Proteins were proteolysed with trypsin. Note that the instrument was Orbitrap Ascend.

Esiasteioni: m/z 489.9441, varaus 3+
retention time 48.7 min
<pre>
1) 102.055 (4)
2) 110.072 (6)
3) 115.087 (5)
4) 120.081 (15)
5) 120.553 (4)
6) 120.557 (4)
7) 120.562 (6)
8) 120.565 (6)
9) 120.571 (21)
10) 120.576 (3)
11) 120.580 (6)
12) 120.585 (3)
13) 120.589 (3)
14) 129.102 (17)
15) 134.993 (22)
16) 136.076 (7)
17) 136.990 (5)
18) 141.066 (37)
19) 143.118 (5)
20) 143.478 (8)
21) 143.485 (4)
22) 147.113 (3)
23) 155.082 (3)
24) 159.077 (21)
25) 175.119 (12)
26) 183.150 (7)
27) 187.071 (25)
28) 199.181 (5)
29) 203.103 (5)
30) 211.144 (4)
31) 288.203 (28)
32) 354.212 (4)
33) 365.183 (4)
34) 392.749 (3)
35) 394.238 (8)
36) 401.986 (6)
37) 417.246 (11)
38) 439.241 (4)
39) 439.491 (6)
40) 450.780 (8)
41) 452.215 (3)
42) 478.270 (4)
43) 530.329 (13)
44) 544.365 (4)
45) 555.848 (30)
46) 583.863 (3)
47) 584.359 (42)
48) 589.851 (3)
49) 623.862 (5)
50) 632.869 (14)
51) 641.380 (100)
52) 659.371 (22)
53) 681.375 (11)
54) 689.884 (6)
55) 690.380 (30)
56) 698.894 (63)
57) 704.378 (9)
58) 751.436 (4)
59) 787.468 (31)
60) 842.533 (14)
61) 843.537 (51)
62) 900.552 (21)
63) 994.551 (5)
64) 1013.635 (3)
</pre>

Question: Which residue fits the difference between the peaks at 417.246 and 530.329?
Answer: That is a gap of 113.083, so it matches leucine or isoleucine (L/I) (residue mass 113.084).

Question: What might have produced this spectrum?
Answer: ADNGPIIKQ[Deamidated]LEIR
Probability: 99%

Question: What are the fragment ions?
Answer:
* 175.119 = y1
* 288.203 = y2
* 417.246 = y3
* 530.329 = y4
* 659.371 = y5
* 787.468 = y6
* 394.238 = y6(2+)
* 900.552 = y7
* 450.780 = y7(2+)
* 1013.635 = y8
* 555.848 = y9(2+)
* 584.359 = y10(2+)
* 641.380 = y11(2+)
* 698.894 = y12(2+)
* 187.071 = b2
* 632.869 = y11-NH3(2+)
* 689.884 = y12-H2O(2+)
* 690.380 = y12-NH3(2+)
* 159.077 = a2
* 155.082 = internal-GP
* 183.150 = internal-PI-CO
* 211.144 = internal-PI
* 102.055 = imm. E

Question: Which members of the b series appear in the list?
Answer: b2.